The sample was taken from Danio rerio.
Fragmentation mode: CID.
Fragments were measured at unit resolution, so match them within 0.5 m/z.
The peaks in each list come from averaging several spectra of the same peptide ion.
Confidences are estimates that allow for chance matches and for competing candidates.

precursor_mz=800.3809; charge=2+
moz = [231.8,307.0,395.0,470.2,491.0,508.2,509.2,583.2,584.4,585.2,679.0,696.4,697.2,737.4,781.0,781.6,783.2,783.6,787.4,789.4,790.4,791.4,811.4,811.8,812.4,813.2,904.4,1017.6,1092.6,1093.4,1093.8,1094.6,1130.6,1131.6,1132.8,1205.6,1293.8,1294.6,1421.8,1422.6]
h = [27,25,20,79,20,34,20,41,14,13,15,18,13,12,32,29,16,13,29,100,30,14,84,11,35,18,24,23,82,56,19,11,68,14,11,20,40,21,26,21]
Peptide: AC(cam)YLPALDILYQC(cam)
Assignment confidence: very strong, 99%
PTMs: carbamidomethylation on C2 and carbamidomethylation on C13; Elemental formula: C72H110N16O21S2; Theoretical neutral mass: 1598.7473 Da; Bond coverage: 9 of 12; Order taken from the database: A1-C2, P5-L7
Fragment assignments:
307.0 y2
470.2 y3
583.2 y4
696.4 y5
811.4 y6
1092.6 y9
1205.6 y10
231.8 b2
395.0 b3
508.2 b4
789.4 b7
904.4 b8
1017.6 b9
1130.6 b10
1293.8 b11
1421.8 b12
790.4 b7 13C
1093.4 y9 13C
1131.6 b10 13C